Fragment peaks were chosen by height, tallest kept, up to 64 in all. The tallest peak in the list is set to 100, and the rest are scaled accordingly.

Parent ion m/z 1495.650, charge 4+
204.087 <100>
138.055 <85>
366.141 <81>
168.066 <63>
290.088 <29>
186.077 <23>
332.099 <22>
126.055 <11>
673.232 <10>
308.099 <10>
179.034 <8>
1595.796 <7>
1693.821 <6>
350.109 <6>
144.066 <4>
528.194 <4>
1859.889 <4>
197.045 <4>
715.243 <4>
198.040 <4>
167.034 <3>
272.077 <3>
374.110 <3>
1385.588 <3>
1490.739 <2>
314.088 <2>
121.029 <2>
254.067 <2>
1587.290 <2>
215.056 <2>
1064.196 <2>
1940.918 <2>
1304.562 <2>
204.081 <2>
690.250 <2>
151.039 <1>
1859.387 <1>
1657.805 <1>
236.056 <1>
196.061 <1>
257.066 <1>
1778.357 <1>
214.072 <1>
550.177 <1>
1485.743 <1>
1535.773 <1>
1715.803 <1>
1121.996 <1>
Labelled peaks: none
First choice: no reliable match
Observed mass: 5978.571 Da

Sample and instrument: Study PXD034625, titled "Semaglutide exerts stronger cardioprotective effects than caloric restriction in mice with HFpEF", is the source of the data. The biological material was derived from Mus musculus. Sample conditions: material: blood plasma. Proteins were subjected to digestion with trypsin. The method of fragmentation was HCD.